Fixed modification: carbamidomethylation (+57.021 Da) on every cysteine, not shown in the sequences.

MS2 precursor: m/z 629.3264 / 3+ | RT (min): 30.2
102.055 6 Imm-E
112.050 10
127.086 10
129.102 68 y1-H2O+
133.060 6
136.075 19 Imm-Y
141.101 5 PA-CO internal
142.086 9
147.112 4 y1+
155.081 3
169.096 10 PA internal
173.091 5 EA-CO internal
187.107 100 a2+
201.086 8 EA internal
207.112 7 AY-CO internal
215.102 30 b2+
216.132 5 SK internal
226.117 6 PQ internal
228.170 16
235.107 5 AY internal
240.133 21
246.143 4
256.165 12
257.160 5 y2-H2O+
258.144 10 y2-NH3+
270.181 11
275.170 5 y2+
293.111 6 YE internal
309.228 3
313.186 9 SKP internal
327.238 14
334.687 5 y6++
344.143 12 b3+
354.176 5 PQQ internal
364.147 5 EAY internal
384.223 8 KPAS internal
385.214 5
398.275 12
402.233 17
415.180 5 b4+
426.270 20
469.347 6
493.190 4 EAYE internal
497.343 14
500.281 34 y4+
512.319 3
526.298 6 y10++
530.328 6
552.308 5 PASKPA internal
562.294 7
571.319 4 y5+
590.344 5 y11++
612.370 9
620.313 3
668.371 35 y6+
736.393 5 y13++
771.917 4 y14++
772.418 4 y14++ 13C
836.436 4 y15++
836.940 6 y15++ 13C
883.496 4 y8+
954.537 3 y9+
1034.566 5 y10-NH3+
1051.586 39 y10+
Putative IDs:
1. DVEAYEKPASKPAPQQK (prob. 99%)
Mods: none
Chemical formula: C83H132N22O28
Monoisotopic mass: 1884.9581 Da
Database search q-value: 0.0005
Protein match: Dihydrolipoyllysine-residue succinyltransferase component of 2-oxoglutarate dehydrogenase complex (odhB, P16263)
Protein positions: 155-171
Organism: Bacillus subtilis
Measured neutral mass: 1884.957 Da
Cleavage: one end was not made by the enzyme

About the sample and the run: The sample was obtained from Bacillus subtilis subsp. subtilis str. 168. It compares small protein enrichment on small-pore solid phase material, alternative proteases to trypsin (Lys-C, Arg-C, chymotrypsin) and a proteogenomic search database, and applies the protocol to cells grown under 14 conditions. Conditions of this sample: strain: 168 trp+; material: cells (intracellular proteins); extract: Lys-C digest; method: Q Exactive, HCD. Proteolysis was carried out with trypsin. Fragmentation by HCD.